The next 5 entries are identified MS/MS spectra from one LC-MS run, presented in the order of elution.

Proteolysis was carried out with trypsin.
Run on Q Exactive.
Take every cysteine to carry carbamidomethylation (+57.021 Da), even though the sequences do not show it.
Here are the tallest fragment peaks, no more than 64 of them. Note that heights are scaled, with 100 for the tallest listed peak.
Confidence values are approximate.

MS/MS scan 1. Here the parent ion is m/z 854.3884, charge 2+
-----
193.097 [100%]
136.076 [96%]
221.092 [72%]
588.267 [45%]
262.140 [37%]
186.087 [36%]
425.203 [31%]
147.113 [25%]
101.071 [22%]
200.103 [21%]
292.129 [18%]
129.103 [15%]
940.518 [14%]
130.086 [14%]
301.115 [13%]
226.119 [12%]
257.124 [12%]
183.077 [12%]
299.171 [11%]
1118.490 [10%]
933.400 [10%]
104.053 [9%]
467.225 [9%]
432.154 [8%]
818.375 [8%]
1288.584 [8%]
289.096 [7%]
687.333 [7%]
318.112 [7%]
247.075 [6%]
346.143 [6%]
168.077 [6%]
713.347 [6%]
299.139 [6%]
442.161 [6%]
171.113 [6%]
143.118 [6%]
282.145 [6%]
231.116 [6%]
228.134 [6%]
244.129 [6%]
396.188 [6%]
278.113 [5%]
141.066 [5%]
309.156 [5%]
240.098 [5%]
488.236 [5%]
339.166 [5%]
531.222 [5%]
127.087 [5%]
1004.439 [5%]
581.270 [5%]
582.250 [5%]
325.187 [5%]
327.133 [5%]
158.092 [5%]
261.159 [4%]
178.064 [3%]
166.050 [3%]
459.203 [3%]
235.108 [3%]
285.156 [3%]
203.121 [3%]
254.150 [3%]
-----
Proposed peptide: GYAQGLNADMVYYDK - 99%
Mass error: +0.7 ppm
Observed mass: 1706.762 Da
Order taken from the database: G1-Y2, G5-L6
Marked peaks: 193.10 a2, 136.08 Imm-Y, 221.09 b2, 588.27 y4, 262.14 y2, 186.09 QG internal, 425.20 y3, 147.11 y1, 101.07 Imm-Q, 200.10 AQ internal, 292.13 b3, 129.10 y1-18, 130.09 y1-17, 301.12 NAD internal, 257.12 AQG internal, 299.17 QGL internal, 1118.49 y9, 933.40 y7, 104.05 Imm-M, 432.15 NADM internal, 818.38 y6, 1288.58 y11, 687.33 y5, 318.11 ADM internal, 247.08 DM internal, 346.14 DMV internal, 299.14 YY-28 internal, 442.16 YYD internal, 171.11 GL internal, 143.12 GL-28 internal, 231.12 MV internal, 228.13 LN internal, 244.13 y2-18, 1004.44 y8, 327.13 YY internal, 158.09 QG-28 internal, 459.20 b5-18, 235.11 YA internal, 285.16 GLN internal, 203.12 MV-28 internal

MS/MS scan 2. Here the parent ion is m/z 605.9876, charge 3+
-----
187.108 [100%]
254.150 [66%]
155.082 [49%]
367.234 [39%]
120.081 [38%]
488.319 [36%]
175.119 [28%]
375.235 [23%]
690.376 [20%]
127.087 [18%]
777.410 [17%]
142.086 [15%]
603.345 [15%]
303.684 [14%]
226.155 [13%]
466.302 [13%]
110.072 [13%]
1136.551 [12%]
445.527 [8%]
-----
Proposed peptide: DVPGVLVTGGGSSSDISIR - 90%
Mass error: +2.0 ppm
Observed mass: 1814.941 Da
Order taken from the database: D1-V7, T8-S12, S17-I18
Marked peaks: 187.11 a2, 254.15 VPG internal, 155.08 PG internal, 367.23 PGVL internal, 488.32 y4, 175.12 y1, 375.24 y3, 690.38 y6, 127.09 PG-28 internal, 777.41 y7, 603.35 y5, 466.30 PGVLV internal, 1136.55 y12

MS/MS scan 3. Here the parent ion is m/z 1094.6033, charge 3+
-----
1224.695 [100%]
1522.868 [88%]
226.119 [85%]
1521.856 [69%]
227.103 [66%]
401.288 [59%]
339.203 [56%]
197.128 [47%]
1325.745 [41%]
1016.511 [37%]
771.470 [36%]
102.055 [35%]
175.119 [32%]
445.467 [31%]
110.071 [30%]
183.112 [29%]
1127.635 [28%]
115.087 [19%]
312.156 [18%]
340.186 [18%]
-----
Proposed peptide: LSEPEIQFHNVKPQLPVTPENLAAIDLIR - 90%
Mass error: +1.9 ppm
Observed mass: 3280.788 Da
Order taken from the database: L1-L15, P16-V17, E20-L22, A23-D26
Marked peaks: 1224.70 y11, 1522.87 y14 M+1, 226.12 PQ internal, 1521.86 y14, 227.10 EP internal, 401.29 y3, 339.20 PQL internal, 197.13 PV internal, 1325.75 y12, 771.47 y7, 102.06 Imm-E, 175.12 y1, 110.07 Imm-H, 183.11 b2-18, 1127.64 y10, 312.16 b3-18, 340.19 PEI internal

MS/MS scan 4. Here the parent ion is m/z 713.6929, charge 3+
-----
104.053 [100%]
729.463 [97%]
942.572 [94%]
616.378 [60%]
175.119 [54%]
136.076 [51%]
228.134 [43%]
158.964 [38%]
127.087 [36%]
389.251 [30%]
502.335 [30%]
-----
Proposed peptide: GPMSSLYGSDAMGGVINIITR - 90%
Mass error: +3.2 ppm
Observed mass: 2138.057 Da
Order taken from the database: G1-M12, G13-V15, I19-T20
Marked peaks: 104.05 Imm-M, 729.46 y6, 942.57 y9, 616.38 y5, 175.12 y1, 136.08 Imm-Y, 228.13 IN internal, 127.09 a2, 389.25 y3, 502.34 y4

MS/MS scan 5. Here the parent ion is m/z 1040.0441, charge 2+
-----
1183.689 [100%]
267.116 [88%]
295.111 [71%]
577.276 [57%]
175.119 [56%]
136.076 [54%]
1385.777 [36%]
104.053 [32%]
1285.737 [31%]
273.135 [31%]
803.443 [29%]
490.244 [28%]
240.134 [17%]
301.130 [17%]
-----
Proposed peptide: MYVNWTTPIGLIISPSMR - 90%
Mass error: +2.1 ppm
Observed mass: 2078.074 Da
Order taken from the database: M1-Y2, V3-W5, P8-L11, P15-M17
Marked peaks: 1183.69 y11, 267.12 a2, 295.11 b2, 577.28 y5, 175.12 y1, 136.08 Imm-Y, 1385.78 y13, 104.05 Imm-M, 273.14 NW-28 internal, 803.44 y7, 490.24 y4, 301.13 NW internal